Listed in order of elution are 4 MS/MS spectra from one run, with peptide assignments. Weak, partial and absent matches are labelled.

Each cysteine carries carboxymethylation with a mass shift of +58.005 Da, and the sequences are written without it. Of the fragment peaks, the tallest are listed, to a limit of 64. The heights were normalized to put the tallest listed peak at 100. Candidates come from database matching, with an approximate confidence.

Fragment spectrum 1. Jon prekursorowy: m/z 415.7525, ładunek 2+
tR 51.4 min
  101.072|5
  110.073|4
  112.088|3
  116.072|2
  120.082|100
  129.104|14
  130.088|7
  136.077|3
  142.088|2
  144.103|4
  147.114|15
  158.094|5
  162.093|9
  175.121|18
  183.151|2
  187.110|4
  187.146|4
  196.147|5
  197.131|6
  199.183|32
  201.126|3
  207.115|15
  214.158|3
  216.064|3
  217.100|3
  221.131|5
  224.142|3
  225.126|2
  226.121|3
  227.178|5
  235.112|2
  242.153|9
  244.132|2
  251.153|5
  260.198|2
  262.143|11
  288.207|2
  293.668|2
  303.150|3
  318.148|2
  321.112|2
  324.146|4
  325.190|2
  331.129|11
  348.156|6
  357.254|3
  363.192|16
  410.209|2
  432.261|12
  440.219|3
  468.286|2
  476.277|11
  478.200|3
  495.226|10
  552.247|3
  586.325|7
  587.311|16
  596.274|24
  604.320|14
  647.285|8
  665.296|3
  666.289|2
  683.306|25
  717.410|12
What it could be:
1) LLQLTDK (prob. 95%)
Chemical formula: C37H67N9O12
Explained intensity: 27%
Measured neutral mass: 829.490 Da
Interpreted peaks: 147.114 = y1 +K, 262.143 = y2 +D, 363.192 = y3 +T, 476.277 = y4 +L, 227.178 = b2 +LL, 129.104 = y1-18, 130.088 = y1-17, 244.132 = y2-18, 586.325 = y5-18, 587.311 = y5-17, 293.668 = y5-18^2, 199.183 = a2, 101.072 = Imm-Q

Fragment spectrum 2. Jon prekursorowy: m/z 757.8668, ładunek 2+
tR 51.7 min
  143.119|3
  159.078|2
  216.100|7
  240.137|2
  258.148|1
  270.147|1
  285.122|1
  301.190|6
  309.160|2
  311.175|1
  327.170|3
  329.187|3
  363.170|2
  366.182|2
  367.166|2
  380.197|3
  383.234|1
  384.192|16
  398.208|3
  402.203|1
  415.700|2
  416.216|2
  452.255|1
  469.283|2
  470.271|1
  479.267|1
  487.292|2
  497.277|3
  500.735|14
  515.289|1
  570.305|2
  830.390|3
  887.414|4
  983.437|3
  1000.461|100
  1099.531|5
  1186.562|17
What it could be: unassigned
Measured neutral mass: 1513.719 Da

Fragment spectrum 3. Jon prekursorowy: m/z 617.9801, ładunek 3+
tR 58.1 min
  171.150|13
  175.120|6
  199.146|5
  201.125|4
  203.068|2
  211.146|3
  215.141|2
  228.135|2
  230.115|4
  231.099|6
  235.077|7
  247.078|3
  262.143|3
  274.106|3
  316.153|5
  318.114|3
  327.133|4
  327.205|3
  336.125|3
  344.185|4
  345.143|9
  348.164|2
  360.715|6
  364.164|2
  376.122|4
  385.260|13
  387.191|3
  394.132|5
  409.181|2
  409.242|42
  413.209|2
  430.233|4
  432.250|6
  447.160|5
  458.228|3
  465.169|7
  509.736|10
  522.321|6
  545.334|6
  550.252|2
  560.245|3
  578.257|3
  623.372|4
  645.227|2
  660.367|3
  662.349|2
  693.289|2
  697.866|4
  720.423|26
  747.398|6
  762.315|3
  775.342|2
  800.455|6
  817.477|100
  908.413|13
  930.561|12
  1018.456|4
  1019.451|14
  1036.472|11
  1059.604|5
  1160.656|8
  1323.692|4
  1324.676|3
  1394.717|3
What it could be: unassigned
Measured neutral mass: 1850.918 Da

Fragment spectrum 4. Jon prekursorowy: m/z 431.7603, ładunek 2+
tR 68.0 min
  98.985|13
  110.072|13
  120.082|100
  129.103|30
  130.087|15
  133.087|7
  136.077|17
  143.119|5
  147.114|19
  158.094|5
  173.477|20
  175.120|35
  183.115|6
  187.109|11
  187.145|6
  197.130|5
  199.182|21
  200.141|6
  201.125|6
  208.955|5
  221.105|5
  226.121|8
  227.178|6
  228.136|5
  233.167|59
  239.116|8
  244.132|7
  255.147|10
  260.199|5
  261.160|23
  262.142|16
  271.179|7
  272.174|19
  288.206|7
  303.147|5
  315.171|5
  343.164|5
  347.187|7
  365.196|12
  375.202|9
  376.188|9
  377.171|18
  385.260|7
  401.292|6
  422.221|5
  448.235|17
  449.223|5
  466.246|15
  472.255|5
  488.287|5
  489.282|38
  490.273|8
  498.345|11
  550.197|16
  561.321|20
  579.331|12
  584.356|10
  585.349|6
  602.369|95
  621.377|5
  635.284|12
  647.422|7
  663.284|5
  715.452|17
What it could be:
1) FLLSNIR (prob. 90%)
Chemical formula: C40H67N11O10
Explained intensity: 49%
Measured neutral mass: 861.506 Da
Interpreted peaks: 175.120 = y1 +R, 288.206 = y2 +I, 489.282 = y4 +SN, 602.369 = y5 +L, 715.452 = y6 +L, 261.160 = b2 +FL, 158.094 = y1-17, 271.179 = y2-17, 472.255 = y4-17, 584.356 = y5-18, 233.167 = a2, 183.115 = internal LS-18, 199.182 = internal LL-28, 200.141 = internal NI-28, 201.125 = internal LS, 227.178 = internal LL, 228.136 = internal NI, 315.171 = internal LSN, 120.082 = Imm-F

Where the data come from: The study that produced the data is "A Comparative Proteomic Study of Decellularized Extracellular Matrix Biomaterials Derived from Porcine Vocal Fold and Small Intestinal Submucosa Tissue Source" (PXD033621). The sample originates from Sus scrofa. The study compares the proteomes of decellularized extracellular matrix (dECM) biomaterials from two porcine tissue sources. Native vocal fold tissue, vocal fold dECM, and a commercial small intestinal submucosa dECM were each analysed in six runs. Experimental condition: material: small intestinal submucosa; treatment: decellularized (commercial). Peptides were generated by digestion with trypsin. Instrument | Orbitrap Fusion.